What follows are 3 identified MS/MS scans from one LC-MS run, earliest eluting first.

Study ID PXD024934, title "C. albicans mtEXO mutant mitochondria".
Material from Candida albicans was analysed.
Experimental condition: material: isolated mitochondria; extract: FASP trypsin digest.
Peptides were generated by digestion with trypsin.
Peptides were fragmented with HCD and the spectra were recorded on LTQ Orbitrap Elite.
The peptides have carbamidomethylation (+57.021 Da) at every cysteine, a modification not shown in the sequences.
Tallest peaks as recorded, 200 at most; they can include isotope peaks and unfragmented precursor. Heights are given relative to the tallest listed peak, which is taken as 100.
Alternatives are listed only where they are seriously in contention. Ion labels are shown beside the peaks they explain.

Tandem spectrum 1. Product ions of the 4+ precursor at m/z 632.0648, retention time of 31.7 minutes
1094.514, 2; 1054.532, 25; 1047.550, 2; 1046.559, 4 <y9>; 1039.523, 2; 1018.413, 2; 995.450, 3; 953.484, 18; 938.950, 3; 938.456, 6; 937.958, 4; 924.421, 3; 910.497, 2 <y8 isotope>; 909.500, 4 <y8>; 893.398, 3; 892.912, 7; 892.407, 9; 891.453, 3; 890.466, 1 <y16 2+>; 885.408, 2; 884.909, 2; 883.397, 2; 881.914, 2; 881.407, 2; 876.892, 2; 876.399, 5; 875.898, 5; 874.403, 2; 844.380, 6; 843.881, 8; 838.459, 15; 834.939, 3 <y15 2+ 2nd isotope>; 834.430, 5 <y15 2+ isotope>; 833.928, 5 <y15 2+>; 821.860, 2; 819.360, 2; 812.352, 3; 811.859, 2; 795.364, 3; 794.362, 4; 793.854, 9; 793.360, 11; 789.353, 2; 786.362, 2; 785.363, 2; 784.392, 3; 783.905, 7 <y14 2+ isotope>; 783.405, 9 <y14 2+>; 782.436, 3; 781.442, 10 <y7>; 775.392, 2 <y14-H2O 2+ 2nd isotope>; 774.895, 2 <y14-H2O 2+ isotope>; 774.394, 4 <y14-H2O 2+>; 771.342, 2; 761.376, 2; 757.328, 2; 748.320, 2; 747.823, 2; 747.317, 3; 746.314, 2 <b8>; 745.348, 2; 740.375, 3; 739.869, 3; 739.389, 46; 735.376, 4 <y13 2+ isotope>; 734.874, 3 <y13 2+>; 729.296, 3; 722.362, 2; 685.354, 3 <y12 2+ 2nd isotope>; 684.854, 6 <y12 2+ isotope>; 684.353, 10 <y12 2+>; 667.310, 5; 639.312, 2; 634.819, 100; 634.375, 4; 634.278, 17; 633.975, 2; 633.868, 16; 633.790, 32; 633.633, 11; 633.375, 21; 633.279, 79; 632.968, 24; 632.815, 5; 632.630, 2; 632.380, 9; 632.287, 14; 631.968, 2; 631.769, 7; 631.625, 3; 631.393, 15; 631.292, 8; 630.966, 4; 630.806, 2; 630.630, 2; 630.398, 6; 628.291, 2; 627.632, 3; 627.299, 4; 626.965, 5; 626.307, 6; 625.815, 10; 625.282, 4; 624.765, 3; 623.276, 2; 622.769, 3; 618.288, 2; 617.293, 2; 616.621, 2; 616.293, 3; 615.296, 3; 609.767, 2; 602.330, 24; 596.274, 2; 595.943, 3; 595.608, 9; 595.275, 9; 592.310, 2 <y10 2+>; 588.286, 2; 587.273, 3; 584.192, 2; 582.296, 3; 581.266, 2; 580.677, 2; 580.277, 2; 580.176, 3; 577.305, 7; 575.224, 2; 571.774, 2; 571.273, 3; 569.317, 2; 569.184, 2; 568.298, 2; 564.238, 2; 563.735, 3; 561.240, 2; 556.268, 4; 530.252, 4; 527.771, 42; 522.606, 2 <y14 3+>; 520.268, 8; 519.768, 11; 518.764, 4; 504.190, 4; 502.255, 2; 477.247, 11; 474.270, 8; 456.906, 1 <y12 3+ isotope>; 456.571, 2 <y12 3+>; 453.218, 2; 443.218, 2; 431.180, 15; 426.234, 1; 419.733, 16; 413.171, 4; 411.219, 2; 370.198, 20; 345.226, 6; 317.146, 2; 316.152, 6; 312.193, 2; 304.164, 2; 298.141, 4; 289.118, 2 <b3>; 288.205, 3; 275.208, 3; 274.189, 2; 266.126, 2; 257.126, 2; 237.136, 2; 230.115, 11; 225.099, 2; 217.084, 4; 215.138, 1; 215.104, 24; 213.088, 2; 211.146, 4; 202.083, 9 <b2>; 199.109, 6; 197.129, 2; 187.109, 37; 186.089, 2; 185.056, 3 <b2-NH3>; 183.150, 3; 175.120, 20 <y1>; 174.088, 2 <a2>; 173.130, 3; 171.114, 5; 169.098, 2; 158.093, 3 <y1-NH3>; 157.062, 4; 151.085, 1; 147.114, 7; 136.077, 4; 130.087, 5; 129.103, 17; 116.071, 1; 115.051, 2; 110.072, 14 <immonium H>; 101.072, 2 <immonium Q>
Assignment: SNSNSANALTPTPSHHQPAHSITR
Certainty: 90%
Precursor neutral mass: 2524.230 Da; Order taken from the database: S1-N2, N4-A8, P13-S14, P18-T23

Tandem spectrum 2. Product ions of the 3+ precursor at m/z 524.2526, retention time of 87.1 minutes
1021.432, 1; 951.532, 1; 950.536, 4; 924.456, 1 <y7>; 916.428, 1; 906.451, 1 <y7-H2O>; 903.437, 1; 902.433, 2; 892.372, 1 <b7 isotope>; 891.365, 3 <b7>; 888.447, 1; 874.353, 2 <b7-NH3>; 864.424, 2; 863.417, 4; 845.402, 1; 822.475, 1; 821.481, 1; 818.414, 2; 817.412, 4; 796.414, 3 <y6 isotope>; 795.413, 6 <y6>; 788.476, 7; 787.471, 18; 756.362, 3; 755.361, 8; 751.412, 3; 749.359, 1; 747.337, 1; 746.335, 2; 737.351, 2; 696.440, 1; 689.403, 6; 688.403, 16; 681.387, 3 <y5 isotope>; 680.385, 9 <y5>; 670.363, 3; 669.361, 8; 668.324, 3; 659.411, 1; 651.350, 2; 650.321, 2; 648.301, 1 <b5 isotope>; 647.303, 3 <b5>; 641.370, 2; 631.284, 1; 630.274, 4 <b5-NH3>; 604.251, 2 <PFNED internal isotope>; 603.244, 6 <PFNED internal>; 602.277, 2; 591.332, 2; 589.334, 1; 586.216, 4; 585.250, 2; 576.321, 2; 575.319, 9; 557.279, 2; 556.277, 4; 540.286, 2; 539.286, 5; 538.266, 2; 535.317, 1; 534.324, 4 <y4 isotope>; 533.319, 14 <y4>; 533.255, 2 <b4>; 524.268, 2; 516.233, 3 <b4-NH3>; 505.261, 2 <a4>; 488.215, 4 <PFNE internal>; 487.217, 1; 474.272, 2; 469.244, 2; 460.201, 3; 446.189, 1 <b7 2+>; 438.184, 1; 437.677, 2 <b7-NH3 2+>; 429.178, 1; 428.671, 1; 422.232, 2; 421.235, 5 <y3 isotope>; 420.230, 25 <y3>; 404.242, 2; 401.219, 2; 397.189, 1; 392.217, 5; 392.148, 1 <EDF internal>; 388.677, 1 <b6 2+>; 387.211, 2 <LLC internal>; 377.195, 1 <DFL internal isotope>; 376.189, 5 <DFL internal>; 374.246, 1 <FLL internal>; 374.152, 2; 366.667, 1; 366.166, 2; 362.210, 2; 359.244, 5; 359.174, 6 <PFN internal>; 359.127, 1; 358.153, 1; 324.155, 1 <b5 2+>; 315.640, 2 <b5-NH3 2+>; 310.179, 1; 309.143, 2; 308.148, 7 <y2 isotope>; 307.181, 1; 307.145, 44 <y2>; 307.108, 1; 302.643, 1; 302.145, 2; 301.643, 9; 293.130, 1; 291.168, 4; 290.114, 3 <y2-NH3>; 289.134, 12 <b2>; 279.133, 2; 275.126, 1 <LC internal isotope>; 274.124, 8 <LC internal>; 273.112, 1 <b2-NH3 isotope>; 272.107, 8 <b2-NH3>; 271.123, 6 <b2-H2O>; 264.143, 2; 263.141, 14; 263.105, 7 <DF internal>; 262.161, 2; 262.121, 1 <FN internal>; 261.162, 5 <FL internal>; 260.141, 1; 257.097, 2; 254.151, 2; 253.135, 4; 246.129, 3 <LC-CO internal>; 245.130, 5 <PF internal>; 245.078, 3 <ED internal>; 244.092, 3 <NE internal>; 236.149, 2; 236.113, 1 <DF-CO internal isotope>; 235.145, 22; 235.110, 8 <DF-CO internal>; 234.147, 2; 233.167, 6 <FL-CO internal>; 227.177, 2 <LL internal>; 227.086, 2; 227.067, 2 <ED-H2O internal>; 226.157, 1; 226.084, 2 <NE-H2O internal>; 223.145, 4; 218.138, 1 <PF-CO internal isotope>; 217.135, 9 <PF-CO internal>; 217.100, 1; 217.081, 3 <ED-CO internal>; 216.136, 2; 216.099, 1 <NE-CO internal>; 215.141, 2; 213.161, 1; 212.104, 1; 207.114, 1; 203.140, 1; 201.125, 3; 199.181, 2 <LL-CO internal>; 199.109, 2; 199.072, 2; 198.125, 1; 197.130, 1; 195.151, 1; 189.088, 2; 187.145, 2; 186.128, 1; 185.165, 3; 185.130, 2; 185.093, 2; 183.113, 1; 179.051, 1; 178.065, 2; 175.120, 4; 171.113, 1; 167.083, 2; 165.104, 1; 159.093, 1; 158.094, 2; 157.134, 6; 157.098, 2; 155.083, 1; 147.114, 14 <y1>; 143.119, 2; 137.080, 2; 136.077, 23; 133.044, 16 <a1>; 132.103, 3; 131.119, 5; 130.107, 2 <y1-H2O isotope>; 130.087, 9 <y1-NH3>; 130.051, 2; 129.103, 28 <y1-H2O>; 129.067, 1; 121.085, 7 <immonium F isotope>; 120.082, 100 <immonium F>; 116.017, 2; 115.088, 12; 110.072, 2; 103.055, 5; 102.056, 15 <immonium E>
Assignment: CKPFNEDFLLCK
Certainty: 99%
Precursor neutral mass: 1569.736 Da; Order taken from the database: C1-K2, P3-F4
Likely co-fragmented peptide: KPNESIFSEFTGSK/3 at m/z 524.27, with b2 226.157, y2 234.147, y3 291.168, y4 392.217, b4 469.244, y5 539.286, b5 556.277, b6 669.361, y7 755.361, y8 902.433

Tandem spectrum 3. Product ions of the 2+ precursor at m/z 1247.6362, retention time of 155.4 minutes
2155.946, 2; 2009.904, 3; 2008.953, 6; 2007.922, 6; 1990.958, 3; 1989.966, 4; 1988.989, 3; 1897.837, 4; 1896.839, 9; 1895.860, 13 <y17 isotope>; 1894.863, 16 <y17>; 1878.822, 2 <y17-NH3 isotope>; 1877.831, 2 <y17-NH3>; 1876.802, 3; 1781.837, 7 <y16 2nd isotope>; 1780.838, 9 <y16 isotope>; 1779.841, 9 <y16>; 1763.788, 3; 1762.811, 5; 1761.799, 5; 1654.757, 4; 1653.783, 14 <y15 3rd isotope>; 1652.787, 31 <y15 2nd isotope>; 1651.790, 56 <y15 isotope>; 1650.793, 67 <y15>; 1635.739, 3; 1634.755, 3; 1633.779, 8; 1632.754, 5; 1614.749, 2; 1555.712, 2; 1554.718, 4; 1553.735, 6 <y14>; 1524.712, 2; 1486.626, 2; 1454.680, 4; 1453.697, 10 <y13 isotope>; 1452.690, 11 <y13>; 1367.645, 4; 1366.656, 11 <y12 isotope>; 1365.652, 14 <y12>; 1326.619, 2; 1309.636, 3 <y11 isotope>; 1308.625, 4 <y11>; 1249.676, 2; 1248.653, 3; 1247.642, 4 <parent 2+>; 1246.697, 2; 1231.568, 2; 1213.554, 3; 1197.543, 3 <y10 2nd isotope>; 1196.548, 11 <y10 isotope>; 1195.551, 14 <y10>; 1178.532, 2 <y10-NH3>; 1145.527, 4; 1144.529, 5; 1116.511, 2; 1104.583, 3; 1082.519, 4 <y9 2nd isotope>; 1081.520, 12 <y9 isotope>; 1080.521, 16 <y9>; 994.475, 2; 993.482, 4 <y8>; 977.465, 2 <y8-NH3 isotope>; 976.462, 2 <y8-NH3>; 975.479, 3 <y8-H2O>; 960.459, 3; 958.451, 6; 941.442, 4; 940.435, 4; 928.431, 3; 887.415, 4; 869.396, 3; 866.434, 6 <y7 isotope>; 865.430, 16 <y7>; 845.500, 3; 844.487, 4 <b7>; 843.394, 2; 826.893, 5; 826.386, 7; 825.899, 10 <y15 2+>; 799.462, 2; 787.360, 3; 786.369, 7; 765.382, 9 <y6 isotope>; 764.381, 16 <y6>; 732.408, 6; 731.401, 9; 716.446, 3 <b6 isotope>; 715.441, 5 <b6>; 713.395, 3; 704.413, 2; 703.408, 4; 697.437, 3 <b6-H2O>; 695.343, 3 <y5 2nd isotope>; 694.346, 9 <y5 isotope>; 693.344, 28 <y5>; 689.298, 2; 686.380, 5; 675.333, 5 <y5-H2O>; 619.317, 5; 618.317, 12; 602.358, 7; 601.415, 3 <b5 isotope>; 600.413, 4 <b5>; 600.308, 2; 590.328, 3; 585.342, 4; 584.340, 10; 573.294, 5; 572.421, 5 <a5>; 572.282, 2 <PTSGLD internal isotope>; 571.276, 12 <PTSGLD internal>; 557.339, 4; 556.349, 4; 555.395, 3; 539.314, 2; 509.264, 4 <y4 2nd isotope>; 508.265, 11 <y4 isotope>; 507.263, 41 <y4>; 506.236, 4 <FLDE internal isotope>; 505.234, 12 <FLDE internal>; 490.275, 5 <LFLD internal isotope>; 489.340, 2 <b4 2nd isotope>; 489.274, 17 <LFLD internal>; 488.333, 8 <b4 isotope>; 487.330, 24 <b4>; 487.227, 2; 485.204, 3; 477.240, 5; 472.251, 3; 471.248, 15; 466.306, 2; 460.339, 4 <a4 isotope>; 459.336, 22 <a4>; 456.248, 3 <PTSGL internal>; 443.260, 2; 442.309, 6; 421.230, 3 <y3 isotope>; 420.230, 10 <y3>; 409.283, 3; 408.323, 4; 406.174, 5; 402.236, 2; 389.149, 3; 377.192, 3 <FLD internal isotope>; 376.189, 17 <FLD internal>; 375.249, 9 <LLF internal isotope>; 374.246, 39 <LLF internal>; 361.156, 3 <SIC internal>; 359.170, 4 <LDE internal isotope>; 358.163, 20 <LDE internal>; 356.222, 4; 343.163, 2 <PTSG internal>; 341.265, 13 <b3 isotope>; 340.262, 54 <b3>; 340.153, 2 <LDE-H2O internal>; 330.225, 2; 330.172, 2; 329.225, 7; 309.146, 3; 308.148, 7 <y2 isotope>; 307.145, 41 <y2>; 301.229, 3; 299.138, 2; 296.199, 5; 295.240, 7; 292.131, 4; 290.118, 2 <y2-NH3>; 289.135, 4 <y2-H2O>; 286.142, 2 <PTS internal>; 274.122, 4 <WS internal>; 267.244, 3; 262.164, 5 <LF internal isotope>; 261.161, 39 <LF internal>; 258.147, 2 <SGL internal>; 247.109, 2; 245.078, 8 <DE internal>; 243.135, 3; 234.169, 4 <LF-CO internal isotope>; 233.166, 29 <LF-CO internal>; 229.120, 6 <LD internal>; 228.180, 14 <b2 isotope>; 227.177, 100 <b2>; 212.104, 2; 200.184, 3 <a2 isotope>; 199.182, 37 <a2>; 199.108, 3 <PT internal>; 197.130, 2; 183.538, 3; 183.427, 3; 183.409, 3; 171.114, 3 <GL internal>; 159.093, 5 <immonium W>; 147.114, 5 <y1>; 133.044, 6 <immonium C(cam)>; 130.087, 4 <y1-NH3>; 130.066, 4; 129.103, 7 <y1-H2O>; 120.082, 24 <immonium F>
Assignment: LLLFLDEPTSGLDSQTAWSICK
Certainty: 99%
Precursor neutral mass: 2493.258 Da; Order taken from the database: none